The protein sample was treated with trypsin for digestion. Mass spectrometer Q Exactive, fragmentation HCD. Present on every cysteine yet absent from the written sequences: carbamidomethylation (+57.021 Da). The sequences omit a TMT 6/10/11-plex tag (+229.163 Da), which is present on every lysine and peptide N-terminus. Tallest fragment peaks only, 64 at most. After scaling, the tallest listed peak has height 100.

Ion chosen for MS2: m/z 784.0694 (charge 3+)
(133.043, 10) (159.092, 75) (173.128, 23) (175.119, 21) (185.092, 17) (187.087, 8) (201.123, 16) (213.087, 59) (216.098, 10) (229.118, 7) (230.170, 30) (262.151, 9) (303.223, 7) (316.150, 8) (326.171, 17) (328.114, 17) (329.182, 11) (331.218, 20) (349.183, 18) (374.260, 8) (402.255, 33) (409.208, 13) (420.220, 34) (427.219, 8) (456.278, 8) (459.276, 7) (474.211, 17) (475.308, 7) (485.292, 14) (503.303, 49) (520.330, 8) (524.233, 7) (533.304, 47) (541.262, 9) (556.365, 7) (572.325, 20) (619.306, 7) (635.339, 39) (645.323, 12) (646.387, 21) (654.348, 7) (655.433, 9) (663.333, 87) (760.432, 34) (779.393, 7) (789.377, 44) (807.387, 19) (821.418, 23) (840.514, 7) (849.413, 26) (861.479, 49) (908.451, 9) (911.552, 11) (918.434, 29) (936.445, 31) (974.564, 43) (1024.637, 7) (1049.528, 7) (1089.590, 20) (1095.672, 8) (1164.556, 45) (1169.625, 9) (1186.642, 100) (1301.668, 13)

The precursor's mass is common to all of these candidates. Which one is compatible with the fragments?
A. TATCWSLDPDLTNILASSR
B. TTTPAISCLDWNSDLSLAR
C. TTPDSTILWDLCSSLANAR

A - TATCWSLDPDLTNILASSR.

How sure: 99%
Marked peaks: Imm-C(cam) 133.043, Imm-W 159.092, int SL-CO 173.128, y1 175.119, int DP-CO 185.092, int SL 201.123, int DP 213.087, int TN 216.098, int LD 229.118, whole tag 230.170, y2 262.151, a1 303.223, int SLD 316.150, int LDP 326.171, int DPD 328.114, int LTN 329.182, b1 331.218, y3 349.183, a2 374.260, b2 402.255, y4 420.220, int PDLT 427.219, a3 475.308, b3-H2O 485.292, b3 503.303, y5 533.304, int PDLTN 541.262, a4 635.339, b4-H2O 645.323, y6 646.387, int PDLTNI 654.348, b4 663.333, y7 760.432, a5 821.418, b5 849.413, y8 861.479, a6 908.451, b6-H2O 918.434, b6 936.445, y9 974.564, b7 1049.528, y10 1089.590, b8 1164.556, y11-NH3 1169.625, y11 1186.642, y12 1301.668